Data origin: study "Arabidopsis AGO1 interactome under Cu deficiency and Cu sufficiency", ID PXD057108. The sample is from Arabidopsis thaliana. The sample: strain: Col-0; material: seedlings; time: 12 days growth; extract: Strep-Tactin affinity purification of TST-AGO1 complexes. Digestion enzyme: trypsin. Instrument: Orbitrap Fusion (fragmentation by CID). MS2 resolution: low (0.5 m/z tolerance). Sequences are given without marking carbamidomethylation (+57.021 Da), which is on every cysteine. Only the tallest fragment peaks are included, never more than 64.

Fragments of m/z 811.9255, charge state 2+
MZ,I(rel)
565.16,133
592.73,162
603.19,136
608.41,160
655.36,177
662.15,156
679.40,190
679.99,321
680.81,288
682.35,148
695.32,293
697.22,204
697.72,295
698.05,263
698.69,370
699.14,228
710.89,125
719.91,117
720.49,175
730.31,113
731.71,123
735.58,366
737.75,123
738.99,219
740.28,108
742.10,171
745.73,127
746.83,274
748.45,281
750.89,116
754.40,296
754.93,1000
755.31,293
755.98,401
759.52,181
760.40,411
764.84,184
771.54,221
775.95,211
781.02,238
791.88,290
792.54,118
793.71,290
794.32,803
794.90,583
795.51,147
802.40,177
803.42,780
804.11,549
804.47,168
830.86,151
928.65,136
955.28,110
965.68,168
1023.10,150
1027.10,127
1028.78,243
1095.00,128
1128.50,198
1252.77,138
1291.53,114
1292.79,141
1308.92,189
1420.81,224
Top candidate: DAKGNDVDLSIYKGK
Conf.: 98%
Formula: C70H115N19O25; Precursor mass error: +3.3 ppm; Backbone bonds with an ion: 5 of 14; Residues whose order the peaks leave open: A2-L9, K13-K15
Peak labels: y5 (608.41), b7-H2O (682.35), y6 (695.32), y14++ (754.40), b11 (1128.50), b12 (1291.53)